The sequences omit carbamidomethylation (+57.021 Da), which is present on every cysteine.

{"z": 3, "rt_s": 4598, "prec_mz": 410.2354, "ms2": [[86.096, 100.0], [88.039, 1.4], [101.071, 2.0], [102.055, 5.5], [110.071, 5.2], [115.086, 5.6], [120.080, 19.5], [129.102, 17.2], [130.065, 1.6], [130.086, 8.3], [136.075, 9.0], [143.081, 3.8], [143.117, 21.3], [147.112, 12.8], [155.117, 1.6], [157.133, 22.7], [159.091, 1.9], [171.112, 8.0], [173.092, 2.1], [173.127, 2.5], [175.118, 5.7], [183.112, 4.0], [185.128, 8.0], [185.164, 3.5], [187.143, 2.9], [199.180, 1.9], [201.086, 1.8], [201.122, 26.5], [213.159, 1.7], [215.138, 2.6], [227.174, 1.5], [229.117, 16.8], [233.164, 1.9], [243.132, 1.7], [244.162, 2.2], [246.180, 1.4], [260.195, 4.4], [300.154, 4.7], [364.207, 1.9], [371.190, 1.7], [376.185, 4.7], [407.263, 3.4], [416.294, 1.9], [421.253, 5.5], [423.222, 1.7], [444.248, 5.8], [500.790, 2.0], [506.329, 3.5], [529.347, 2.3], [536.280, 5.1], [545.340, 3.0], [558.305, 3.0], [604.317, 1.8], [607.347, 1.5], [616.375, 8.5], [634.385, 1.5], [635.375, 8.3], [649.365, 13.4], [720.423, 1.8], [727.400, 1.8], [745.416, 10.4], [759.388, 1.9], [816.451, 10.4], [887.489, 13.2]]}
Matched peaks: L/I immonium at 86.096, D immonium at 88.039, E immonium at 102.055, int. AA-CO at 115.086, y1-H2O at 129.102, y1-NH3 at 130.086, int. AA at 143.081, y1 at 147.112, int. IA-CO at 157.133, int. AE-CO at 173.092, int. IA at 185.128, int. AE at 201.086, a2 at 201.122, b2 at 229.117, y2 at 260.195, int. DIA at 300.154, y6-H2O²⁺ at 364.207, int. DIAA at 371.190, y3 at 416.294, y8²⁺ at 444.248, y9²⁺ at 500.790, y4 at 545.340, y10²⁺ at 558.305, y5 at 616.375, y6-H2O at 727.400, y6 at 745.416, y7 at 816.451, y8 at 887.489
Rank 1: LDIAAEAERLK (moderate, 65%); alternatively LDLAAEAERLK (very weak, 35%)
Measured neutral mass: 1227.684 Da

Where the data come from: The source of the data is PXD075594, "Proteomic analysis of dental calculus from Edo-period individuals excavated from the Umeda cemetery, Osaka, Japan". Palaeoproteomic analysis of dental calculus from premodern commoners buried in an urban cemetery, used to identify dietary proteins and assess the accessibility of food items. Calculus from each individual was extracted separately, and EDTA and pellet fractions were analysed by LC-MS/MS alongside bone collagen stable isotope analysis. The sample: organism: Homo sapiens; material: dental calculus (archaeological). Enzyme: trypsin. The peptide ions were fragmented by HCD; the mass spectrometer was Q Exactive Plus.